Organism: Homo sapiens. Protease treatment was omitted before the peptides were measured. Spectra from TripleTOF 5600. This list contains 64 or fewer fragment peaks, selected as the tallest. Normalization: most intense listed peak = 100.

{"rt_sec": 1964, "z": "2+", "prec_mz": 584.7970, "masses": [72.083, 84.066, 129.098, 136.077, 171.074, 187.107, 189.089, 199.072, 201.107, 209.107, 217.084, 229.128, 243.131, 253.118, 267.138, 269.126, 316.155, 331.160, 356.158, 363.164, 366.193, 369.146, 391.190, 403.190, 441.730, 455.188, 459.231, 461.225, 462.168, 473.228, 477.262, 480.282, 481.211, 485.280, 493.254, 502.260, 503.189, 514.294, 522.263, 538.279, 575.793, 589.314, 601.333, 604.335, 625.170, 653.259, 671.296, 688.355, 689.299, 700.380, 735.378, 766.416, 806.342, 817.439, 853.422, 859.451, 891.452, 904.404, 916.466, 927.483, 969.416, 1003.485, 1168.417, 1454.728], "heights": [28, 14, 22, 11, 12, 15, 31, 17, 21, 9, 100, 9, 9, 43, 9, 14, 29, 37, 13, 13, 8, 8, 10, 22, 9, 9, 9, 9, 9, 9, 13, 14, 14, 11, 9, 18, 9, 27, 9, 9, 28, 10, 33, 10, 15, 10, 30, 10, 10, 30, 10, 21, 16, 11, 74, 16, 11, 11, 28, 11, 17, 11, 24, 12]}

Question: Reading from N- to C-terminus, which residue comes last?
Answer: Phenylalanine (F)

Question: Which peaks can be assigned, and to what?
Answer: y2 = 253.118, y4 = 480.282, y7 = 766.416, b2 = 217.084, b3 = 316.155, b4 = 403.190, b7 = 689.299, b9 = 916.466, b10^2 = 502.260, b2-18 = 199.072, b7-18 = 671.296, b10-18^2 = 493.254, a2 = 189.089, precursor-18^2 = 575.793, imm V = 72.083

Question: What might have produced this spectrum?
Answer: SEVSGTQKVSF
P(correct): 0.98
Not ruled out: nothing close

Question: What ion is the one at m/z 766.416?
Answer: The peak at m/z 766.416 comes from y7, that is, the last 7 residues (GTQKVSF), charge 1+.

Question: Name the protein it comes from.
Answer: Trinucleotide repeat-containing gene 6A protein (TNRC6A, Q8NDV7), residues 429 to 439.